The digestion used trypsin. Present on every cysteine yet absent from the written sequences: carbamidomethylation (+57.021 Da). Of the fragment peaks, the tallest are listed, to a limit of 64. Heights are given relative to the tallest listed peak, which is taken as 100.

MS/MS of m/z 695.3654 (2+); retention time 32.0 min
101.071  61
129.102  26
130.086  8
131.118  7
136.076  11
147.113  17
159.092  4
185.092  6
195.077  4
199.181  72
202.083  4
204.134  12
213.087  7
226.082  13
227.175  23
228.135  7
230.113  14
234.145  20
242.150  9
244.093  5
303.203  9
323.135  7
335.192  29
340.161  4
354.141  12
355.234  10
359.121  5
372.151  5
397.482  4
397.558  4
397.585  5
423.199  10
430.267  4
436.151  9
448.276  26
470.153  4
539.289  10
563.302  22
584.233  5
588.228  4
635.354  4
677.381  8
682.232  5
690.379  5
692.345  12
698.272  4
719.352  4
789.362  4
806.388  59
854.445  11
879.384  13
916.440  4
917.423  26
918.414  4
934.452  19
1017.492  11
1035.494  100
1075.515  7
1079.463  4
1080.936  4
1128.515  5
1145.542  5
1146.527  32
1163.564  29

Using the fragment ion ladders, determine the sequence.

Taking the precursor at m/z 695.3654 with its charge of 2+, we get a neutral mass of 1388.716 Da.

Starting from water plus a proton (19.018), the y series reads from the C-terminus:
y1 147.113: +128.095 = K
y2 234.145: +87.032 = S
y3 335.192: +101.047 = T
y4 448.276: +113.084 = L/I
y5 563.302: +115.026 = D
y6 692.345: +129.043 = E
y7 806.388: +114.043 = N
y8 934.452: +128.064 = Q
y9 1035.494: +101.042 = T
Taking the last y ion from MH+ leaves 354.23 = an unassigned stretch

b-ion series, N-terminus onward, starting at 1.007 (a proton):
b2 227.175: +226.168 = maybe L/I + L/I
b3 355.234: +128.059 = Q

Sequence with mass gaps: [226.168 Da]QTQNEDLTSK. L stands for leucine or isoleucine, which have the same mass.

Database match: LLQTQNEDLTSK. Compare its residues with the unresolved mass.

The gap of 226.168 is LL, calculated 226.168.
Peptide mass: 1388.715 Da (calculated).

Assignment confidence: very high
Annotated peaks:
y9 1035.494
a2 199.181
imm. Q 101.071
y7 806.388
y10-NH3 1146.527
y3 335.192
y1-H2O 129.102
y8-NH3 917.423
y4 448.276
b2 227.175
y5 563.302
y2 234.145
y8 934.452
y1 147.113
internal-QT 230.113
internal-NE-H2O 226.082
internal-QNE-H2O 354.141
y6 692.345
y9-H2O 1017.492
b3 355.234
internal-LQ 242.150
y1-NH3 130.086
y10-H2O 1145.542
internal-NED 359.121
internal-NE 244.093
internal-QNE 372.151
y4-H2O 430.267
y8-H2O 916.440
y7-NH3 789.362